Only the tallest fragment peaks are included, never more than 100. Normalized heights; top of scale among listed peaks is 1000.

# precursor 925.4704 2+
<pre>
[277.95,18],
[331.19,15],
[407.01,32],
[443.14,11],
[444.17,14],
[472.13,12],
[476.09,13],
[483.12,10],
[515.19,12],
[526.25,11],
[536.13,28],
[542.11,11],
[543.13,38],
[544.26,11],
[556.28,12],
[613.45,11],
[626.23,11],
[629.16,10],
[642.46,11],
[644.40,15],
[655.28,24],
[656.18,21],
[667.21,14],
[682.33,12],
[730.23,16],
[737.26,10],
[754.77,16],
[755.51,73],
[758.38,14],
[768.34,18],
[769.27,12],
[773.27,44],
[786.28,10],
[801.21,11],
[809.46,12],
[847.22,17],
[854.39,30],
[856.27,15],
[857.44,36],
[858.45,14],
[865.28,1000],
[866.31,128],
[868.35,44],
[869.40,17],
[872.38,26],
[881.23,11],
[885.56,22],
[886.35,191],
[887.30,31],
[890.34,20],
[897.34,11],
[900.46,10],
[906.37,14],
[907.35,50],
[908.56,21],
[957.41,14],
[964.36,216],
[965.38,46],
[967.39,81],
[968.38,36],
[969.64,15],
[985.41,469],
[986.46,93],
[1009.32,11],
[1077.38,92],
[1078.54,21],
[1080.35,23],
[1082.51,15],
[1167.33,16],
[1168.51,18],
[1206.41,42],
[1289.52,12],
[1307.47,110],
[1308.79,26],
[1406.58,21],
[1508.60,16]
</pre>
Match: MAQLVTELVPTMDM(ox)VR 75%; MAQLVTELVPTM(ox)DMVR 20%
The doubt is over which residue is modified.
Protein match: Glutamate-1-semialdehyde 2,1-aminomutase (hemL, Q8X4V5) | Neutral mass: 1848.926 Da
Assignments (top candidate): 536.13 y4, 543.13 b5, 544.26 b5 13C, 773.27 b7, 865.28 y7, 866.31 y7 13C, 868.35 b8-18, 886.35 b8, 887.30 b8 13C, 964.36 y8, 965.38 y8 13C, 967.39 b9-18, 985.41 b9, 986.46 b9 13C, 1077.38 y9, 1078.54 y9 13C, 1206.41 y10, 1307.47 y11, 1406.58 y12

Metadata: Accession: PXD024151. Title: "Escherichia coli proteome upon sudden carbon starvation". Species of origin: Escherichia coli. Experimental condition: material: cells. The proteins underwent trypsin digestion. Fragmentation: CID; instrument: LTQ Orbitrap Elite. Fragments were measured at unit resolution, so match them within 0.5 m/z.